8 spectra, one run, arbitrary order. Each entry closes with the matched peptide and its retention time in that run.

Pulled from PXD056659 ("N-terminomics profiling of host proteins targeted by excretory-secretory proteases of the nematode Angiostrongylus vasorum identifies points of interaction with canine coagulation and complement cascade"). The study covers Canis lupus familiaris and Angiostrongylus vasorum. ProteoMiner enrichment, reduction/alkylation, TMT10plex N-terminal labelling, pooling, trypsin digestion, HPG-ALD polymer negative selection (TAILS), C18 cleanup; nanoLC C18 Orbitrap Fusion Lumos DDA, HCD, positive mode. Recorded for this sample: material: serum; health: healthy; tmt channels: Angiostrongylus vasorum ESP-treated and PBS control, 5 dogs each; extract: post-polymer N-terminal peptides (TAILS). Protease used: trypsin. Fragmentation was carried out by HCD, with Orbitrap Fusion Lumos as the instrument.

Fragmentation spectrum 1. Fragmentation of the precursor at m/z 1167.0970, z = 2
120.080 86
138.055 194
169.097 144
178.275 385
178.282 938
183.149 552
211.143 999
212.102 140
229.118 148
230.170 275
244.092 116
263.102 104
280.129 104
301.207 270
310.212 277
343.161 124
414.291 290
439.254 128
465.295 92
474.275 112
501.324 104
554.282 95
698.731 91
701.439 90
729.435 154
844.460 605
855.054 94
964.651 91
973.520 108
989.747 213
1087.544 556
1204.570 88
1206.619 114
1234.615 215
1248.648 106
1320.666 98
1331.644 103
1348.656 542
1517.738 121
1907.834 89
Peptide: [+229.1629]-ALSK[+100.0160]DQDFNPAVPLVENF
Assignment confidence: 0.90
Peak annotations:
280.129 → y2 +NF
301.207 → b1 +[+229.1629]-A
414.291 → b2 +L
501.324 → b3 +S
729.435 → b4 +K[+100.0160]
844.460 → b5 +D
1087.544 → b7 +QD
1234.615 → b8 +F
1348.656 → b9 +N
263.102 → y2-NH3
701.439 → a4
1206.619 → a8
1320.666 → a9
310.212 → int. VPL
343.161 → int. VEN
439.254 → int. PLVE
120.080 → Imm-F
230.170 → cleaved tag
Retention time: 118.1 min

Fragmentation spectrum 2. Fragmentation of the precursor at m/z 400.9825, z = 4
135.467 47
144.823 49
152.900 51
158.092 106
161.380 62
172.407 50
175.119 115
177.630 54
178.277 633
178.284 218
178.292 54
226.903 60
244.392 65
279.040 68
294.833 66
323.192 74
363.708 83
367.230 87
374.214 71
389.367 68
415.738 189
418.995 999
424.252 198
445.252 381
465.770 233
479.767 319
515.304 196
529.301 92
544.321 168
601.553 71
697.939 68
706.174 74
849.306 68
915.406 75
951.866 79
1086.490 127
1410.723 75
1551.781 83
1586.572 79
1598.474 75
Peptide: SRDK[+229.1629]NQVVAAAGR
Assignment confidence: 0.99
Peak annotations:
175.119 → y1 +R
374.214 → y4 +AAG
445.252 → y5 +A
544.321 → y6 +V
415.738 → b5++
479.767 → b6++ +Q
529.301 → b7++ +V
158.092 → y1-NH3
Retention time: 27.2 min

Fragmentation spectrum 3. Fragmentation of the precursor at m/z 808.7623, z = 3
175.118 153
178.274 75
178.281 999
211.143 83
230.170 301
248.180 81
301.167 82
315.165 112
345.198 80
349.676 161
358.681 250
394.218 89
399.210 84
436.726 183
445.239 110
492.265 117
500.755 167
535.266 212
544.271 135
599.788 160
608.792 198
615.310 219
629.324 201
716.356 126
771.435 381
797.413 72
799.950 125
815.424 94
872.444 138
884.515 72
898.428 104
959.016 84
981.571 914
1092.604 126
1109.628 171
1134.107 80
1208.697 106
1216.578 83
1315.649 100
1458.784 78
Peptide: [+229.1629]-DFHSVGQSEVQPLPSLEAVR
Assignment confidence: 0.99
Peak annotations:
175.118 → y1 +R
771.435 → y7
884.515 → y8 +L
981.571 → y9 +P
1109.628 → y10 +Q
1208.697 → y11 +V
345.198 → b1 +[+229.1629]-D
492.265 → b2 +F
629.324 → b3 +H
315.165 → b3++
716.356 → b4 +S
358.681 → b4++
815.424 → b5 +V
872.444 → b6 +G
436.726 → b6++
500.755 → b7++ +Q
544.271 → b8++ +S
1216.578 → b9 +E
608.792 → b9++
1315.649 → b10 +V
1092.604 → y10-NH3
349.676 → b4-H2O++
797.413 → b5-H2O
399.210 → b5-H2O++
535.266 → b8-H2O++
599.788 → b9-H2O++
211.143 → int. PL
230.170 → cleaved tag
Retention time: 82.0 min

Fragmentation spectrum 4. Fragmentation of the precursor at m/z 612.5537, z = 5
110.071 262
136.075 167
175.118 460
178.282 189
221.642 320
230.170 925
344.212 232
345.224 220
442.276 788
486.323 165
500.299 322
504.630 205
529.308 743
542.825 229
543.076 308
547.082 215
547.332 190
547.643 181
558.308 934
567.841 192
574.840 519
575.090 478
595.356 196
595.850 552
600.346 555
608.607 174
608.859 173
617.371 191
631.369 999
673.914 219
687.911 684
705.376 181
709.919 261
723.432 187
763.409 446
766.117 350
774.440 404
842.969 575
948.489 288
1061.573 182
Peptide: [+229.1629]-NVN[+0.9840]FQK[+229.1629]AIHEK[+229.1629]LGQYASPVAR
Assignment confidence: 0.95
Peak annotations:
175.118 → y1 +R
345.224 → y3 +VA
442.276 → y4 +P
221.642 → y4++
529.308 → y5 +S
600.346 → y6 +A
763.409 → y7 +Y
948.489 → y9 +GQ
1061.573 → y10 +L
709.919 → y11++ +K[+229.1629]
774.440 → y12++ +E
842.969 → y13++ +H
344.212 → b1 +[+229.1629]-N
558.308 → b3 +VN[+0.9840]
705.376 → b4 +F
595.850 → b6++ +QK[+229.1629]
631.369 → b7++ +A
687.911 → b8++ +I
504.630 → b9+++ +H
547.643 → b10+++ +E
723.432 → b13+++ +K[+229.1629]LG
766.117 → b14+++ +Q
486.323 → int. QK[+229.1629]
110.071 → Imm-H
136.075 → Imm-Y
230.170 → cleaved tag
Retention time: 90.7 min

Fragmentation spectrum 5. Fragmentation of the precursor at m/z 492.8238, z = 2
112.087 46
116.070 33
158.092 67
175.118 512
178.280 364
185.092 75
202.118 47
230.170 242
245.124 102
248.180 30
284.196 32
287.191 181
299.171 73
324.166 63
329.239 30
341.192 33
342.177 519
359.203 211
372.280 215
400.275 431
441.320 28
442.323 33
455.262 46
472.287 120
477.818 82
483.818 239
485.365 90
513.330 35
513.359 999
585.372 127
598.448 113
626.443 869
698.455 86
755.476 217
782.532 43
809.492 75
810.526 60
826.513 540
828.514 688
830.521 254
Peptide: [+229.1629]-GILLPSR
Assignment confidence: 0.98
Peak annotations:
175.118 → y1 +R
359.203 → y3 +PS
472.287 → y4 +L
585.372 → y5 +L
698.455 → y6 +I
287.191 → b1 +[+229.1629]-G
400.275 → b2 +I
513.359 → b3 +L
626.443 → b4 +L
810.526 → b6 +PS
158.092 → y1-NH3
245.124 → y2-NH3
341.192 → y3-H2O
342.177 → y3-NH3
455.262 → y4-NH3
372.280 → a2
485.365 → a3
598.448 → a4
782.532 → a6
483.818 → p-H2O++
185.092 → int. PS
112.087 → Imm-R-NH3
230.170 → cleaved tag
Retention time: 68.6 min

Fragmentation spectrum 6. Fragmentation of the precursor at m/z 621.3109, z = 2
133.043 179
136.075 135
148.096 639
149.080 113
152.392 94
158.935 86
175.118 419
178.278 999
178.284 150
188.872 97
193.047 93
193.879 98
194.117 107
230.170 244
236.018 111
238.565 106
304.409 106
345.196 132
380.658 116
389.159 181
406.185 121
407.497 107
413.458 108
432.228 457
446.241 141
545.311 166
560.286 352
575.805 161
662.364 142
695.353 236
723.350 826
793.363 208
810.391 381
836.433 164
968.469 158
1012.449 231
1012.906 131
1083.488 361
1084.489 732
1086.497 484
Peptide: [+229.1629]-SDQYIC[+57.0215]AR
Assignment confidence: 0.98
Peak annotations:
175.118 → y1 +R
406.185 → y3 +C[+57.0215]A
810.391 → y6 +QYI
432.228 → b2 +[+229.1629]-SD
560.286 → b3 +Q
723.350 → b4 +Y
836.433 → b5 +I
389.159 → y3-NH3
793.363 → y6-NH3
695.353 → a4
133.043 → Imm-C(cam)
136.075 → Imm-Y
230.170 → cleaved tag
Retention time: 40.4 min

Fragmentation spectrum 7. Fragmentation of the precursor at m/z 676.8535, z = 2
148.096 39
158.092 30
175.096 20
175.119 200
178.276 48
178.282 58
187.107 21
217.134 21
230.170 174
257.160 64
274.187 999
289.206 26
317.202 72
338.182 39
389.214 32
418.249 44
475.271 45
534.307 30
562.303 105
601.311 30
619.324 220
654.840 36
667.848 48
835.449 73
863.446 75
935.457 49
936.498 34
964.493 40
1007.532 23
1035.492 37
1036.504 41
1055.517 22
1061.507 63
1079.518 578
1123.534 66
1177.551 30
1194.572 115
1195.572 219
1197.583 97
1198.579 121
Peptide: [+229.1629]-STGSGPFTDVR
Assignment confidence: 0.99
Peak annotations:
175.119 → y1 +R
274.187 → y2 +V
389.214 → y3 +D
935.457 → y9
1036.504 → y10 +T
317.202 → b1 +[+229.1629]-S
418.249 → b2 +T
475.271 → b3 +G
562.303 → b4 +S
619.324 → b5 +G
863.446 → b7 +PF
964.493 → b8 +T
1079.518 → b9 +D
158.092 → y1-NH3
257.160 → y2-NH3
601.311 → b5-H2O
1061.507 → b9-H2O
289.206 → a1
534.307 → a4
835.449 → a7
936.498 → a8
667.848 → p-H2O++
230.170 → cleaved tag
Retention time: 52.7 min

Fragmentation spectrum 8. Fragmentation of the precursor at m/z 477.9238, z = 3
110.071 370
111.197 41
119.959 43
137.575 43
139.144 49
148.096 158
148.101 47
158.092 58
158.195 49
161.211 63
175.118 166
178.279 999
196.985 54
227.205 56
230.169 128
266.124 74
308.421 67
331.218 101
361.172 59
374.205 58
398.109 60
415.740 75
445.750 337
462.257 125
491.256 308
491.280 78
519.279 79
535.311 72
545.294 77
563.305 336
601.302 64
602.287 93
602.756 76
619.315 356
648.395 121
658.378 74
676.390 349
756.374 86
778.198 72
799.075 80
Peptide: [+229.1629]-TMTLHQGGTTR
Assignment confidence: 0.99
Peak annotations:
175.118 → y1 +R
491.256 → y5
619.315 → y6 +Q
756.374 → y7 +H
331.218 → b1 +[+229.1629]-T
462.257 → b2 +M
563.305 → b3 +T
676.390 → b4 +L
158.092 → y1-NH3
601.302 → y6-H2O
602.287 → y6-NH3
545.294 → b3-H2O
658.378 → b4-H2O
535.311 → a3
648.395 → a4
266.124 → int. HQ
110.071 → Imm-H
230.169 → cleaved tag
Retention time: 33.8 min